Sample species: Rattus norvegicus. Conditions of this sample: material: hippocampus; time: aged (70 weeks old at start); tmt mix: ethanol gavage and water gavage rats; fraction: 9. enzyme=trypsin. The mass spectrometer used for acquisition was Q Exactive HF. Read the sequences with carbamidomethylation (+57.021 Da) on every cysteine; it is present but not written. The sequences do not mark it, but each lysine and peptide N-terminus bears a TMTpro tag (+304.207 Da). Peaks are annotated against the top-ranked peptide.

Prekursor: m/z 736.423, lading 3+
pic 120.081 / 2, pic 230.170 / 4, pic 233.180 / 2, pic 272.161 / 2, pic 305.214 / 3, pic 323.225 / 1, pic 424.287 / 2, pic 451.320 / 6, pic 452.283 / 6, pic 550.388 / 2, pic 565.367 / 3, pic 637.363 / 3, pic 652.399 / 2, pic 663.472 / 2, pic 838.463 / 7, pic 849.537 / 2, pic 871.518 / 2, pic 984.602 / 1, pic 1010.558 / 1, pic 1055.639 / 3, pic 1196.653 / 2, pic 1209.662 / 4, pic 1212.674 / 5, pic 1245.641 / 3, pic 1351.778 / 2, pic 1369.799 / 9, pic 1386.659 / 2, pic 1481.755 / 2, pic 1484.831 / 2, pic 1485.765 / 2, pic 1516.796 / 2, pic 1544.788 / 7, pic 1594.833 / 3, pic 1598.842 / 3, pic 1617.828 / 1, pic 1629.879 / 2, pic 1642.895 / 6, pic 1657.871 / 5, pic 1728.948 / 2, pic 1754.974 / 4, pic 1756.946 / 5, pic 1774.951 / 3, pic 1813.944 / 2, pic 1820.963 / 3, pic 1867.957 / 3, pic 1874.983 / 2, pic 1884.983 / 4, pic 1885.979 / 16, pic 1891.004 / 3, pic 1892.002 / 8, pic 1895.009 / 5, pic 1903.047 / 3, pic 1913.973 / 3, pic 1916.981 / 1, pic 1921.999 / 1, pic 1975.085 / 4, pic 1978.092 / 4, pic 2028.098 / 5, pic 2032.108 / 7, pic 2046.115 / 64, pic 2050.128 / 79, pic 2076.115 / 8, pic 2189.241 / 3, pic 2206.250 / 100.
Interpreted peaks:
y10 1369.799
b12 1544.788
b5 838.463
y1 451.320
b1 452.283
y13 1642.895
b14 1756.946
b13 1657.871
b2 565.367
whole tag 305.214
y7 1055.639
imm. F 120.081
y2 550.388
a13 1629.879
y5 871.518
a14 1728.948
a12 1516.796
y3 663.472
y11 1484.831
b3 652.399
y10-H2O 1351.778
a1 424.287
y6 984.602
Suggested sequence: FISADQSVALGELVK and a sodium ion in place of a proton (+21.982 Da), position not fixed by the fragments, strong
From protein: Heat shock 70 kDa protein 12A (Hspa12a, A0A8I6A691); Residues: 587-601; Protein's organism: Rattus norvegicus